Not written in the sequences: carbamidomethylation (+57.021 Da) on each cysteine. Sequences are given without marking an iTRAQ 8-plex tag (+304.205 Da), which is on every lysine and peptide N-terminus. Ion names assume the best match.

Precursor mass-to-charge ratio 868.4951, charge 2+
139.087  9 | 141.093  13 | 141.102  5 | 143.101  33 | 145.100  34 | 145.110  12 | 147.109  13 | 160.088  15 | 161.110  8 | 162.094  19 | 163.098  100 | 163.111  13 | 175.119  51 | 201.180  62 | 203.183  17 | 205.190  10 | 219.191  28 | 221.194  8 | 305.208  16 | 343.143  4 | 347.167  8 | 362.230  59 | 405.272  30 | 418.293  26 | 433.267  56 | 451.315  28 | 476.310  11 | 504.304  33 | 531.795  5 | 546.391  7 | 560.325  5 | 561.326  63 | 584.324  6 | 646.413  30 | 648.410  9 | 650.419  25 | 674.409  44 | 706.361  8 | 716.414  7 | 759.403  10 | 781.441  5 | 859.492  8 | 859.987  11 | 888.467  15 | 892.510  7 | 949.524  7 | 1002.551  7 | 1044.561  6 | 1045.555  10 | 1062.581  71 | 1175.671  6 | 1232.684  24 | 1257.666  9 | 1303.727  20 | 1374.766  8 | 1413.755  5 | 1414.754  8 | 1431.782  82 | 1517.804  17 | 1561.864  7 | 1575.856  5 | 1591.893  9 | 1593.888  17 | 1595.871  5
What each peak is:
| m/z | ion |
|---|---|
| 175.12 | y1+ +R |
| 347.17 | y3+ +GD |
| 892.51 | y5+ +P[+15.9949]K |
| 949.52 | y6+ +G |
| 1062.58 | y7+ +P[+15.9949] |
| 531.80 | y7++ |
| 1175.67 | y8+ +L |
| 1232.68 | y9+ +G |
| 1303.73 | y10+ +A |
| 1374.77 | y11+ +A |
| 362.23 | b1+ +G |
| 433.27 | b2+ +A |
| 504.30 | b3+ +A |
| 561.33 | b4+ +G |
| 674.41 | b5+ +L |
| 1561.86 | b11+ |
| 781.44 | b11++ |
| 1044.56 | y7-H2O+ |
| 1045.56 | y7-NH3+ |
| 405.27 | a2+ |
| 476.31 | a3+ |
| 646.41 | a5+ |
| 859.49 | p-H2O++ |
| 859.99 | p-NH3++ |
| 888.47 | int. P[+15.9949]GP[+15.9949]KGD |
| 305.21 | intact tag |
Match: GAAGLP[+15.9949]GP[+15.9949]KGDR
Confidence: high
Modifications: oxidation on P6 and oxidation on P8
Formula: C60[13C]14H126N22[15N]2O23
Precursor mass error: -4.7 ppm
Explained intensity: 47%
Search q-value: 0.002
Protein's organism: Homo sapiens
Neutral mass: 1734.976 Da
Residues the ladder does not order: P8-K9, G10-D11

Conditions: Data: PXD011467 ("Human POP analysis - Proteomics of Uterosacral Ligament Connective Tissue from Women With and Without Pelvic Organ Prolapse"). This one is from Homo sapiens. The sample: material: uterosacral ligament connective tissue. Protein digestion was performed with trypsin. Mass spectrometer used: Q Exactive.